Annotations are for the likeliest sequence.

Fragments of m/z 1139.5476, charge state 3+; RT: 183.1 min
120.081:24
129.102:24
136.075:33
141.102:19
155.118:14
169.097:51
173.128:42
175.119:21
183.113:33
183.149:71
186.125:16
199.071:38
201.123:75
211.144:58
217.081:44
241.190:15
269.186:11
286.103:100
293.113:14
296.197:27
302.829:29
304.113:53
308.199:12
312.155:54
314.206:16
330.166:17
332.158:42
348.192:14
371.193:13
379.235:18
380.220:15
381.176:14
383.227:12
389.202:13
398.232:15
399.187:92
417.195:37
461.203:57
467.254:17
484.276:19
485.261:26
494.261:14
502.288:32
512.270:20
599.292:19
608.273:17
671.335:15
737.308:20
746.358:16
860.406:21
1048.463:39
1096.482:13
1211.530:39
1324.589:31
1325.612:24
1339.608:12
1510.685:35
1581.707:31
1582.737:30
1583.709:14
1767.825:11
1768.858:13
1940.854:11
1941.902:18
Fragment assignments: 599.292 y4, 746.358 y5 +F, 860.406 y6 +N, 1048.463 y8 +GM, 1211.530 y9 +Y, 1324.589 y10 +L, 1510.685 y11 +W, 1581.707 y12 +A, 201.123 b2 +LS, 330.166 b3 +E, 417.195 b4 +S, 183.113 b2-H2O, 312.155 b3-H2O, 399.187 b4-H2O, 512.270 b5-H2O, 173.128 a2, 389.202 a4, 286.103 internal SES-H2O, 304.113 internal SES, 332.158 internal PAY, 379.235 internal PLPA, 461.203 internal PAYE, 608.273 internal PAYEF, 671.335 internal PLPAYE, 737.308 internal PAYEFE, 120.081 Imm-F, 136.075 Imm-Y
Candidate sequences:
1. LSESLPLPAYEFESSGKAWLYGMNFNYRF (90%)
Modifications: none
Explained intensity: 55%
Protein match: Long-chain fatty acid transport protein (fadL, B4EZH7)
Location: 425-453
Measured neutral mass: 3415.621 Da

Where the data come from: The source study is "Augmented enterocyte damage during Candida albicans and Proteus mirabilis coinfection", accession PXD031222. Species listed for the study: Candida albicans and Proteus mirabilis HI4320. The study asks why coinfection of enterocytes with Candida albicans and Proteus mirabilis causes more host cell damage than either microbe alone. For proteomics, P. mirabilis was grown in plain cell culture medium (KBM) or in Candida-conditioned KBM (CCM) for 5 h. Bacterial pellets (proteome) and supernatants (secretome) were analysed to compare hemolysin HpmA abundance. Recorded for this sample: strain: HI4320; medium: KBM cell culture medium; treatment: none (unconditioned medium); time: 5 h. Proteolytic enzyme: trypsin. What were the spectra measured on? Q Exactive HF.